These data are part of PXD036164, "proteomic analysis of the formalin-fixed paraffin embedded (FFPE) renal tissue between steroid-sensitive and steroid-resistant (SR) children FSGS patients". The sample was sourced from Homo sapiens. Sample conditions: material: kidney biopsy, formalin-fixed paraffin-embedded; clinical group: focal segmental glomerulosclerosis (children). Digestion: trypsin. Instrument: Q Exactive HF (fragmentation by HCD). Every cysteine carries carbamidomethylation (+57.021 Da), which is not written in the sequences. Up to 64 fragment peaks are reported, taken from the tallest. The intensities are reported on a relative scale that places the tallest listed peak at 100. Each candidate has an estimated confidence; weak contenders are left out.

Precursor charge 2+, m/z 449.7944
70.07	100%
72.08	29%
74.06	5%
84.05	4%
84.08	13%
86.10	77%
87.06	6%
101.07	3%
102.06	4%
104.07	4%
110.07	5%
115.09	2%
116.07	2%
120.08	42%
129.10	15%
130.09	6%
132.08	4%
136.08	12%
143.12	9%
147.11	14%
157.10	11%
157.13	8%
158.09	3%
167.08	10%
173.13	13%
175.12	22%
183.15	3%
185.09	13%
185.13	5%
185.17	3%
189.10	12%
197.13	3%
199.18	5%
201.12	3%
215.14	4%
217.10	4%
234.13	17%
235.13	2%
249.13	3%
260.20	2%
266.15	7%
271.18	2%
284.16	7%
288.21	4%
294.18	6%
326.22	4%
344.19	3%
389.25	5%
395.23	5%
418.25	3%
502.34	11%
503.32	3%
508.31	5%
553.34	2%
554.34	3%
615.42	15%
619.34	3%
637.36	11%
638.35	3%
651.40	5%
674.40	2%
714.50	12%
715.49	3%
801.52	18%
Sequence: PSVLLTLR (prob. 0.99)
Modified residues: none; Formula: C41H75N11O11; Monoisotopic mass: 897.5648 Da; Precursor mass error: +10.6 ppm; Share of listed intensity explained: 56%; Bonds covered: 7 of 7; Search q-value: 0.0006; From protein: Xaa-Pro dipeptidase (PEPD, P12955); Protein positions: 141-148; Taxon: Homo sapiens; Measured neutral mass: 897.574 Da
Explained peaks:
- 175.12: y1
- 288.21: y2
- 389.25: y3
- 502.34: y4
- 615.42: y5
- 714.50: y6
- 801.52: y7
- 185.09: b2
- 284.16: b3
- 158.09: y1-NH3
- 271.18: y2-NH3
- 167.08: b2-H2O
- 266.15: b3-H2O
- 157.10: a2
- 197.13: internal LT-H2O
- 215.14: internal LT
- 70.07: P immonium
- 72.08: V immonium
- 74.06: T immonium
- 86.10: L/I immonium